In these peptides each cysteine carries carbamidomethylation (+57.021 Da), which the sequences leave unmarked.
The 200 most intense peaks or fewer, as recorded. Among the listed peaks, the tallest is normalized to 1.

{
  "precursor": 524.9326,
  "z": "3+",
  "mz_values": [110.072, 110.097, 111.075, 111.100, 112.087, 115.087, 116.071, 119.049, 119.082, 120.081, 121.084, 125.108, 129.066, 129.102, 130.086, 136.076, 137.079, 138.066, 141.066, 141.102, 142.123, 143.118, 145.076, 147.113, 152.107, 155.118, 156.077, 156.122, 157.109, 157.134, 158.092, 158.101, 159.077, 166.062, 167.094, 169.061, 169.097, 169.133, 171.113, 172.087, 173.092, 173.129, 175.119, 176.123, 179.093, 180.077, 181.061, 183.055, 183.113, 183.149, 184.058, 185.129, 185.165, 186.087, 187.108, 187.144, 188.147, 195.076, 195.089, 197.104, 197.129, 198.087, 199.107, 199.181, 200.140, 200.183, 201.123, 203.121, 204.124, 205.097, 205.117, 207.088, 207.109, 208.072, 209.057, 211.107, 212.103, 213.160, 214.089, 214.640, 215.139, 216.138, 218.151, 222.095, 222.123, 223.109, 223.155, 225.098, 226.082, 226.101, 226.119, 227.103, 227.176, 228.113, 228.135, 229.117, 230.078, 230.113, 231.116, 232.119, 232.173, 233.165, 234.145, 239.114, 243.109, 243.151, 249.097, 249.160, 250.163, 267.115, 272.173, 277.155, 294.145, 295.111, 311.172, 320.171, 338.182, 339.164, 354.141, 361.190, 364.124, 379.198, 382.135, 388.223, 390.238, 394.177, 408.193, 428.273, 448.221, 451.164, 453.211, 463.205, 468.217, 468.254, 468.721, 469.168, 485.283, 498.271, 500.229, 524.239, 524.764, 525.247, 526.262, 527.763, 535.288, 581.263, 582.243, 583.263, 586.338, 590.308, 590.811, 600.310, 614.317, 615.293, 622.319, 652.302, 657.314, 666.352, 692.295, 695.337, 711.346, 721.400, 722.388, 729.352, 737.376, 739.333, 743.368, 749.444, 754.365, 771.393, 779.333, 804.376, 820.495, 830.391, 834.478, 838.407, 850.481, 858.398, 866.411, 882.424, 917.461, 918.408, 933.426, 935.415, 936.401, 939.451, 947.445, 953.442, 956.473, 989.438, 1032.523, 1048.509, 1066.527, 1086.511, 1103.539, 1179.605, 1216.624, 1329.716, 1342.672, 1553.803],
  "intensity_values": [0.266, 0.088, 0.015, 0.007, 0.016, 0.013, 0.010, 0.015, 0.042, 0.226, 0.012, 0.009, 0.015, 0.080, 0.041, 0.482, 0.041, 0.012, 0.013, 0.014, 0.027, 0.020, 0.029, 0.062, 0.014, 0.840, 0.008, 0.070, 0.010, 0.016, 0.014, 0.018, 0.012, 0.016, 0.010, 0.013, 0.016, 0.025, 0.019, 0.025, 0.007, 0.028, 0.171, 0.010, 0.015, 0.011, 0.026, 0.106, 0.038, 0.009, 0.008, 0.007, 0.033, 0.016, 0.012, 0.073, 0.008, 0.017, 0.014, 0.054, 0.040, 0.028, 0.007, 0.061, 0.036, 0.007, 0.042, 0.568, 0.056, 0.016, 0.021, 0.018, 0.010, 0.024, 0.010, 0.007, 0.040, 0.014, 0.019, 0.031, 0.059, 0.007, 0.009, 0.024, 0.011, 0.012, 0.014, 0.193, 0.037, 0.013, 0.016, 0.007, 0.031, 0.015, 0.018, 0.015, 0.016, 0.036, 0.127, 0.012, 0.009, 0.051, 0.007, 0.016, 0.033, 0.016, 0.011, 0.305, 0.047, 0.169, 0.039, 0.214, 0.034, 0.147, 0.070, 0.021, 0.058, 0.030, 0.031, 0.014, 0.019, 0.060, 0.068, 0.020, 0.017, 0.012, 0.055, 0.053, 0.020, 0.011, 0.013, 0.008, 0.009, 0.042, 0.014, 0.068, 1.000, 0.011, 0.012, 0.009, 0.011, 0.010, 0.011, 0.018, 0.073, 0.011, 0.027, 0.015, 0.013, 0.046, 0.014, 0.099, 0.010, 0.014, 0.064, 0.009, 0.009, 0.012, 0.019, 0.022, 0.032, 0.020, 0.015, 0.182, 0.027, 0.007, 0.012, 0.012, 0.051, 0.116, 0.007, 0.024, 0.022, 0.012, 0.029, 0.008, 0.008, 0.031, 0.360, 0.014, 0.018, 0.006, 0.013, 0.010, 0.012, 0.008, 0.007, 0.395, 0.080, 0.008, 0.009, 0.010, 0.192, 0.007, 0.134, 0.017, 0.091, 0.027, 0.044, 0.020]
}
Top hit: VMYLLSHEDPNVR
Chance of being right: 99%
Molecular formula: C69H109N19O21S
Monoisotopic mass: 1571.7766 Da
Precursor error: -0.4 ppm
Share of listed intensity explained: 58%
Backbone bonds with an ion: 9 of 12
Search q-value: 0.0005
Annotation: y(4) (485.283); a(2) (203.121); Y immonium (136.076); y(8) (953.442); y(7) (866.411); int(YL-28) (249.160); H immonium (110.072); int(YL) (277.155); int(SH) (225.098); y(9) (1066.527); y(6) (729.352); y(1) (175.119); int(MY-28) (267.115); int(MY) (295.111); b(2) (231.116); y(5) (600.310); int(PNV) (311.172); int(SHED) (469.168); int(HED) (382.135); int(LL-28) (199.181); int(LSH) (338.182); a(2) iso1 (204.124); int(MYL) (408.193); int(SH-28) (197.104); int(YL-28) iso1 (250.163); y(10)^2+ (590.308); y(11) (1342.672); y(4)-17 (468.254); int(LS) (201.123); Y immonium iso1 (137.079); int(PN) (212.103); int(LS-18) (183.113); y(6)-18 (711.346); int(SHE) (354.141); int(LL) (227.176); int(LS-28) (173.129); int(LSH-18) (320.171); int(HED-18) (364.124); int(SH-18) (207.088); int(YLL) (390.238); y(10) (1179.605); R-17 immonium (112.087); H immonium iso1 (111.075); y(10)^2+ iso1 (590.811); y(1)-17 (158.092); int(SH) iso1 (226.101); b(2) iso1 (232.119); b(3) (394.177); y(1)-18 (157.109); y(1) iso1 (176.123); y(9)-18 (1048.509); y(8)-18^2+ (468.217); int(LL-28) iso1 (200.183)

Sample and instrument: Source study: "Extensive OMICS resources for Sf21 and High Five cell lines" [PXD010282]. Species listed for the study: Spodoptera frugiperda and Trichoplusia ni. The peptides come from proteins digested with trypsin. These are deconvoluted peaks, so an ion of higher charge, the precursor included, can appear at its 1+ m/z.